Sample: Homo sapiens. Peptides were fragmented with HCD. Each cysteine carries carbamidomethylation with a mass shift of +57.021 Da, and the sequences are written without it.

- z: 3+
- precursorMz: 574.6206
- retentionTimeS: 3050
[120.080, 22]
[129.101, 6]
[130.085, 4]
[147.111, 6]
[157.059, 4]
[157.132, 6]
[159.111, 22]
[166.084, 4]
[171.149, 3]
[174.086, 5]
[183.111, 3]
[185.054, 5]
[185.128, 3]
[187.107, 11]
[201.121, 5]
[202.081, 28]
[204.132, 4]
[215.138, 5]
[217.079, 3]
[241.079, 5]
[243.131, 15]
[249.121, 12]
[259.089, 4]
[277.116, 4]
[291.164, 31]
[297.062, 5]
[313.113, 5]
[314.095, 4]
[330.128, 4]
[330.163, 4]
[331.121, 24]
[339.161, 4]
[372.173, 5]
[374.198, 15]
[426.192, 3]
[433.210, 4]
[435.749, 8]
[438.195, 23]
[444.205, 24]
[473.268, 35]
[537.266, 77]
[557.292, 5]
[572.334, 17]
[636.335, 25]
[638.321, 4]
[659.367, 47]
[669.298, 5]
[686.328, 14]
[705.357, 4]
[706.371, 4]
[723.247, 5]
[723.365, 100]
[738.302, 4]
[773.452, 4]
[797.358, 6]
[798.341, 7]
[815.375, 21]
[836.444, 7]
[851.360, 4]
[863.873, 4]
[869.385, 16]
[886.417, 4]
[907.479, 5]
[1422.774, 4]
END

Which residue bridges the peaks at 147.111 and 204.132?
Observed 57.021, residue mass 57.021, matched to glycine (G).

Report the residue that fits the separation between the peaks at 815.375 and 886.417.
A difference of 71.042 is observed; it matches alanine (A), residue mass 71.037.

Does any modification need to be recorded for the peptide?
Yes, it bears oxidation on M13.

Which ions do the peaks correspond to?
147.111 y(1) +K; 204.132 y(2) +G; 291.164 y(3) +S; 438.195 y(4) +M(+15.99); 537.266 y(5) +V; 636.335 y(6) +V; 723.365 y(7) +S; 836.444 y(8) +I; 907.479 y(9) +A; 202.081 b(2) +NS; 331.121 b(3) +E; 444.205 b(4) +I; 557.292 b(5) +L; 686.328 b(6) +E; 815.375 b(7) +E; 886.417 b(8) +A; 129.101 y(1)-H2O; 130.085 y(1)-NH3; 187.107 y(2)-NH3; 374.198 y(4)-CH4SO; 473.268 y(5)-CH4SO; 572.334 y(6)-CH4SO; 659.367 y(7)-CH4SO; 705.357 y(7)-H2O; 185.054 b(2)-NH3; 313.113 b(3)-H2O; 314.095 b(3)-NH3; 426.192 b(4)-H2O; 669.298 b(6)-NH3; 797.358 b(7)-H2O; 798.341 b(7)-NH3; 869.385 b(8)-NH3; 174.086 a(2); 157.132 internal AI-CO; 183.111 internal IS-H2O; 185.128 internal AI; 201.121 internal IS; 215.138 internal EI-CO; 217.079 internal SE; 241.079 internal EE-H2O; 243.131 internal EI; 259.089 internal EE; 330.128 internal EEA; 330.163 internal SEI; 372.173 internal LEE; 433.210 internal SVVM(+15.99)

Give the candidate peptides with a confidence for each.
NSEILEEAISVVM(+15.99)SGK
Match confidence: 99%
Also possible: none

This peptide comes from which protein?
Ligand-dependent corepressor (LCOR, Q96JN0), residues 350 to 365.

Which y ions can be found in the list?
y1, y2, y3, y4, y5, y6, y7, y8 and y9.

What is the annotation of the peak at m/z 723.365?
m/z 723.365 = y(7); the last 7 residues (SVVMSGK), charge 1+.